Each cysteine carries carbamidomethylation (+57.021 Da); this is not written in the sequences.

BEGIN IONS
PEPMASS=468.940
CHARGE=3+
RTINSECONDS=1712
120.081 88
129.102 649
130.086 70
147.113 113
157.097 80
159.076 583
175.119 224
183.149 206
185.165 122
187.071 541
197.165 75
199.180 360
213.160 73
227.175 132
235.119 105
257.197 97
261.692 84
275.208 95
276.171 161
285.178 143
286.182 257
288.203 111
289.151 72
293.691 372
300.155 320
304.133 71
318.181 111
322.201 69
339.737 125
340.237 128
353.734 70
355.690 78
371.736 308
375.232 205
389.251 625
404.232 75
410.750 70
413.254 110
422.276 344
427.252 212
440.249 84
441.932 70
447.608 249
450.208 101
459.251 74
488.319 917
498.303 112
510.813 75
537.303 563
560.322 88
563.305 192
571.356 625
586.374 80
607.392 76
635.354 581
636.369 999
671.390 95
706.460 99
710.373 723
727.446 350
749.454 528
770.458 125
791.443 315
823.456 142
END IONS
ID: KKM[Oxidation]PIGVM[Oxidation]VTLR
Conf.: 0.99
Competing matches: -
Modifications: oxidation on M3 and oxidation on M8
Theoretical neutral mass: 1403.7993 Da
Matched intensity: 39%
Bond coverage: 9 of 11
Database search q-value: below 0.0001
Protein: Large ribosomal subunit protein uL5 (rplE, A0A0H5B2S4)
Labelled peaks: b2^2 at 129.102 | y1 at 175.119 | b2 at 257.197 | y5-CH4SO^2 at 286.182 | y2 at 288.203 | int GVM[Oxidation] at 304.133 | y5^2 at 318.181 | b3-CH4SO at 340.237 | y3 at 389.251 | b3 at 404.232 | prec-CH4SO^3 at 447.608 | b8^2 at 459.251 | y4 at 488.319 | y5-CH4SO at 571.356 | b6-CH4SO at 607.392 | y5 at 635.354 | b6 at 671.390 | b7-CH4SO at 706.460 | y7-CH4SO at 727.446 | b7 at 770.458 | y7 at 791.443
Looks chimeric with: DALVDFKK/2 at m/z 468.26, with y1 at 147.113 | b2 at 187.071 | y2 at 275.208 | b3 at 300.155 | y3 at 422.276 | y4 at 537.303 | y5 at 636.369 | y6 at 749.454

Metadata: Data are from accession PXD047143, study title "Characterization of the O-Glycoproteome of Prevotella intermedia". Source species: Prevotella intermedia ATCC 25611 = DSM 20706. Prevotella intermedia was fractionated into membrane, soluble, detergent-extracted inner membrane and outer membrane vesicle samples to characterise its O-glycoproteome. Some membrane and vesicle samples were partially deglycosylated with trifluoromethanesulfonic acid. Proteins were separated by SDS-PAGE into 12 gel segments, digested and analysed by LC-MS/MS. Experimental condition: strain: ATCC 25611. Enzyme used for proteolysis: trypsin. Data were collected on Orbitrap Fusion Lumos.